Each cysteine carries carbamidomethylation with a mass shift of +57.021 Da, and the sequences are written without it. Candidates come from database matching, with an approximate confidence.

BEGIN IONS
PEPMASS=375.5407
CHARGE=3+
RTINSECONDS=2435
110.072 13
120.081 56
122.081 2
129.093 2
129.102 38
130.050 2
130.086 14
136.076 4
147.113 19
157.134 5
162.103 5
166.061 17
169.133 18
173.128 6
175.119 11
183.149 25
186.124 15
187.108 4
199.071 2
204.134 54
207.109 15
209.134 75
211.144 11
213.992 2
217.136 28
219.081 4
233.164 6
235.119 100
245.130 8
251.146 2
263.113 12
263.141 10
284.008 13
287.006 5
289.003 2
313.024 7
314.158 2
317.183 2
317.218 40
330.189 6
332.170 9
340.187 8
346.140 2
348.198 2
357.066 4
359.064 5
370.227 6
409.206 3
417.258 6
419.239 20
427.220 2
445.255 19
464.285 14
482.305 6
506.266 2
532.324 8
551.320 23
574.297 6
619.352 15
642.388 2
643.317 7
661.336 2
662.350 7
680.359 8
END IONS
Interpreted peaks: {"y1 +K": 147.113, "y2 +G": 204.134, "y3 +L": 317.218, "y4 +F": 464.285, "y5 +S": 551.320, "y6 +E": 680.359, "b2 +PH": 235.119, "b3 +P": 332.170, "b4 +L": 445.255, "b5 +E": 574.297, "b6 +S": 661.336, "y1-H2O": 129.102, "y1-NH3": 130.086, "y2-H2O": 186.124, "y2-NH3": 187.108, "y6-H2O": 662.350, "b3-H2O": 314.158, "b6-H2O": 643.317, "a4": 417.258, "internal PL-CO": 183.149, "internal PL": 211.144, "internal PLE": 340.187, "internal PLES": 427.220, "imm(H)": 110.072, "imm(F)": 120.081}
Top candidate: PHPLESFLGK (prob. 99%)
Modifications: none; Formula: C53H81N13O14; Monoisotopic mass: 1123.6026 Da; Source protein: Mitogen-activated protein kinase kinase kinase 14 (MAP3K14, Q99558); Location: 277-286; Species: Homo sapiens; Neutral mass: 1123.600 Da

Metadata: The origin of the sample is Homo sapiens. Protease: trypsin. Acquired with HCD fragmentation.